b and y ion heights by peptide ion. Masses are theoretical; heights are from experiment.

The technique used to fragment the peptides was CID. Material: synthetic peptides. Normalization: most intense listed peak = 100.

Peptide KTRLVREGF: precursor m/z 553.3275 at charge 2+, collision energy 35
mz=166.086 int=11 <y1>
mz=223.108 int=8 <y2>
mz=230.150 int=1 <b2>
mz=250.171 int=1 <b4^2>
mz=304.164 int=1 <y5^2>
mz=360.706 int=4 <y6^2>
mz=377.756 int=21 <b6^2>
mz=386.251 int=16 <b3>
mz=438.756 int=17 <y7^2>
mz=442.277 int=30 <b7^2>
mz=470.788 int=100 <b8^2>
mz=489.280 int=26 <y8^2>
mz=499.335 int=15 <b4>
mz=508.251 int=14 <y4>
mz=598.404 int=12 <b5>
mz=607.320 int=8 <y5>
mz=720.404 int=37 <y6>
mz=754.505 int=1 <b6>
mz=876.505 int=3 <y7>
mz=940.569 int=5 <b8>
mz=977.553 int=4 <y8>

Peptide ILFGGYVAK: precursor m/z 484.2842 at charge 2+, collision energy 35
mz=147.113 int=1 <y1>
mz=218.150 int=1 <y2>
mz=227.175 int=32 <b2>
mz=269.155 int=1 <y5^2>
mz=297.666 int=1 <y6^2>
mz=317.218 int=1 <y3>
mz=371.200 int=5 <y7^2>
mz=374.244 int=5 <b3>
mz=427.742 int=1 <y8^2>
mz=431.265 int=1 <b4>
mz=480.282 int=1 <y4>
mz=537.303 int=2 <y5>
mz=594.325 int=12 <y6>
mz=651.350 int=1 <b6>
mz=741.393 int=100 <y7>
mz=750.419 int=1 <b7>
mz=821.456 int=1 <b8>
mz=854.477 int=3 <y8>

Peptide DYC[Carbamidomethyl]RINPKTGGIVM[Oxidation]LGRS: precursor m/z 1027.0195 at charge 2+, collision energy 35
mz=319.172 int=1 <y3>
mz=432.257 int=1 <y4>
mz=439.128 int=1 <b3>
mz=453.247 int=1 <y9^2>
mz=579.292 int=1 <y5>
mz=595.229 int=4 <b4>
mz=603.290 int=1 <b10^2>
mz=616.345 int=1 <y12^2>
mz=673.366 int=1 <y13^2>
mz=678.360 int=1 <y6>
mz=688.343 int=1 <b12^2>
mz=708.313 int=3 <b5>
mz=729.909 int=1 <y14^2>
mz=737.877 int=1 <b13^2>
mz=791.444 int=1 <y7>
mz=807.959 int=2 <y15^2>
mz=811.395 int=1 <b14^2>
mz=822.356 int=11 <b6>
mz=848.466 int=1 <y8>
mz=887.974 int=3 <y16^2>
mz=896.448 int=2 <b16^2>
mz=905.487 int=4 <y9>
mz=919.409 int=2 <b7>
mz=969.506 int=100 <y17^2>
mz=974.498 int=28 <b17^2>
mz=1006.535 int=4 <y10>
mz=1047.504 int=3 <b8>
mz=1134.630 int=1 <y11>
mz=1148.552 int=1 <b9>
mz=1205.573 int=1 <b10>
mz=1231.683 int=5 <y12>
mz=1262.595 int=1 <b11>
mz=1345.726 int=2 <y13>
mz=1375.679 int=1 <b12>
mz=1458.810 int=2 <y14>
mz=1474.747 int=2 <b13>
mz=1614.911 int=1 <y15>
mz=1621.782 int=1 <b14>
mz=1734.867 int=1 <b15>
mz=1774.942 int=1 <y16>
mz=1791.888 int=1 <b16>

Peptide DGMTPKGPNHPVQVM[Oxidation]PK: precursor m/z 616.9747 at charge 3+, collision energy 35
mz=173.056 int=1 <b2>
mz=196.104 int=1 <y3^2>
mz=244.166 int=16 <y2>
mz=304.096 int=11 <b3>
mz=309.668 int=3 <y5^2>
mz=344.160 int=14 <b7^2>
mz=359.202 int=7 <y6^2>
mz=391.201 int=8 <y3>
mz=405.144 int=16 <b4>
mz=407.728 int=85 <y7^2>
mz=476.258 int=12 <y8^2>
mz=502.197 int=24 <b5>
mz=518.237 int=39 <b10^2>
mz=533.279 int=17 <y9^2>
mz=618.328 int=1 <y5>
mz=630.292 int=8 <b6>
mz=674.364 int=14 <y12^2>
mz=680.327 int=14 <b13^2>
mz=687.313 int=19 <b7>
mz=717.396 int=20 <y6>
mz=722.890 int=100 <y13^2>
mz=773.414 int=42 <y14^2>
mz=784.366 int=11 <b8>
mz=803.379 int=43 <b15^2>
mz=814.449 int=59 <y7>
mz=838.934 int=13 <y15^2>
mz=851.906 int=15 <b16^2>
mz=867.445 int=11 <y16^2>
mz=898.409 int=17 <b9>
mz=951.508 int=2 <y8>
mz=1035.468 int=25 <b10>
mz=1065.551 int=2 <y9>
mz=1132.520 int=1 <b11>
mz=1162.604 int=1 <y10>
mz=1219.625 int=1 <y11>
mz=1231.589 int=1 <b12>
mz=1458.716 int=1 <b14>
mz=1545.821 int=1 <y14>

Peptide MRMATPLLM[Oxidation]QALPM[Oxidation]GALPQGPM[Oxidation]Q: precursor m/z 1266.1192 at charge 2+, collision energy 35
mz=391.165 int=3 <y3>
mz=419.189 int=1 <b3>
mz=448.186 int=7 <y4>
mz=490.226 int=1 <b4>
mz=576.245 int=1 <y5>
mz=591.274 int=6 <b5>
mz=673.297 int=77 <y6>
mz=687.359 int=1 <b12^2>
mz=688.327 int=1 <b6>
mz=786.381 int=11 <y7>
mz=801.411 int=2 <b7>
mz=809.403 int=1 <b14^2>
mz=857.419 int=2 <y8>
mz=914.440 int=9 <y9>
mz=914.495 int=9 <b8>
mz=978.501 int=1 <b18^2>
mz=1042.530 int=3 <b19^2>
mz=1061.475 int=9 <y10>
mz=1061.530 int=9 <b9>
mz=1071.041 int=3 <b20^2>
mz=1119.567 int=1 <b21^2>
mz=1158.528 int=99 <y11>
mz=1189.589 int=9 <b10>
mz=1193.085 int=19 <b22^2>
mz=1271.612 int=1 <y12>
mz=1342.649 int=3 <y13>
mz=1373.710 int=100 <b12>
mz=1470.708 int=6 <y14>
mz=1470.763 int=6 <b13>
mz=1617.743 int=6 <y15>
mz=1617.798 int=6 <b14>
mz=1674.820 int=2 <b15>
mz=1730.827 int=1 <y16>
mz=1745.857 int=9 <b16>
mz=1843.911 int=2 <y17>
mz=1858.941 int=63 <b17>
mz=1940.964 int=5 <y18>
mz=1955.994 int=1 <b18>

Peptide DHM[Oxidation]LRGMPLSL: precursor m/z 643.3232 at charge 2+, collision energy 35
mz=219.134 int=4 <y2>
mz=253.093 int=7 <b2>
mz=332.218 int=2 <y3>
mz=335.160 int=1 <b5^2>
mz=387.221 int=1 <y7^2>
mz=400.129 int=4 <b3>
mz=429.191 int=46 <b7^2>
mz=429.271 int=46 <y4>
mz=477.718 int=18 <b8^2>
mz=513.213 int=9 <b4>
mz=517.280 int=1 <y9^2>
mz=534.260 int=46 <b9^2>
mz=560.311 int=6 <y5>
mz=577.776 int=100 <b10^2>
mz=585.810 int=30 <y10^2>
mz=617.333 int=4 <y6>
mz=669.314 int=5 <b5>
mz=726.335 int=2 <b6>
mz=773.434 int=4 <y7>
mz=857.376 int=62 <b7>
mz=886.518 int=5 <y8>
mz=954.428 int=1 <b8>
mz=1033.553 int=11 <y9>
mz=1067.512 int=9 <b9>
mz=1154.545 int=1 <b10>